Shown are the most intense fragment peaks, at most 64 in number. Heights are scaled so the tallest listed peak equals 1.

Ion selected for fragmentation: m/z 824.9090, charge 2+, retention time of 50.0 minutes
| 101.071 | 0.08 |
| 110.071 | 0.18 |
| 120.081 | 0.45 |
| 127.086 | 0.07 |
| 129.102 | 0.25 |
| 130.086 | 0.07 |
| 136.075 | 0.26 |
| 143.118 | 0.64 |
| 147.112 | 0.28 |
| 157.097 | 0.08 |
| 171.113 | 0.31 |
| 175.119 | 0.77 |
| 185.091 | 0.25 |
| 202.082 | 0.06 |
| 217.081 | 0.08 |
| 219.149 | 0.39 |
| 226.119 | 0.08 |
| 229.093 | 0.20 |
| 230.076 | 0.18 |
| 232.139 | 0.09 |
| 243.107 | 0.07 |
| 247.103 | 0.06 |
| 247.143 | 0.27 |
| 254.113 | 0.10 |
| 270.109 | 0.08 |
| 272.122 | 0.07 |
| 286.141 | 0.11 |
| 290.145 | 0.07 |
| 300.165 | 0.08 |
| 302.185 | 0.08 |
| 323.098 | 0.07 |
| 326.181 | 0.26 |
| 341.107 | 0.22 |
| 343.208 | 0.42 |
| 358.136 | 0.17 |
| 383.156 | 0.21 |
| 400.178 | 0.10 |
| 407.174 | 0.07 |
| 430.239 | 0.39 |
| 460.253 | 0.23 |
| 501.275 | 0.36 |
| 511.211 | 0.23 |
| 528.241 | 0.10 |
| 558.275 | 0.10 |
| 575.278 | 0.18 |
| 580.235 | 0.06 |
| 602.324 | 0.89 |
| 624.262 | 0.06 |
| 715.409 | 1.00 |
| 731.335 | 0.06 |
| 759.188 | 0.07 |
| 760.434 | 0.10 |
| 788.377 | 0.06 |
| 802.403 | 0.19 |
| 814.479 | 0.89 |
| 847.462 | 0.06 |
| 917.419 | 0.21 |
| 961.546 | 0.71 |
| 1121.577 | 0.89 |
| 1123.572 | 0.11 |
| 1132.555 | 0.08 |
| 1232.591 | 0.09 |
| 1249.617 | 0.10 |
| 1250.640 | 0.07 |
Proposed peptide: AVDNQC(+57.02)FVLTASPAR - firm
Molecular formula: C70H113N21O23S
Theoretical neutral mass: 1647.8039 Da
Share of listed intensity explained: 71%
Bond coverage: 12 of 14
Protein match: CN hydrolase domain-containing protein (PHATRDRAFT_15536, B7G9D1)
Taxon: Phaeodactylum tricornutum
Order taken from the database: A1-V2, P13-A14
What each peak is:
101.071: imm(Q)
120.081: imm(F)
143.118: a2
157.097: SP-CO internal
171.113: b2
175.119: y1
185.091: SP internal
202.082: DN-CO internal
219.149: FV-CO internal
230.076: DN internal
243.107: NQ internal
247.143: FV internal
286.141: b3
326.181: y3-NH3
343.208: y3
358.136: DNQ internal
383.156: b4-NH3
400.178: b4
407.174: C(+57.02)FV internal
430.239: y4
501.275: y5
511.211: b5-NH3
528.241: b5
602.324: y6
715.409: y7
731.335: y13-NH3^2+
814.479: y8
961.546: y9
1121.577: y10

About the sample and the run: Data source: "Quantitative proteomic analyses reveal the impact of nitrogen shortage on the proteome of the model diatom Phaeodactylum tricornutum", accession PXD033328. Source species: Phaeodactylum tricornutum. The digesting enzyme was trypsin. Instrument and fragmentation method: Q Exactive HF, HCD.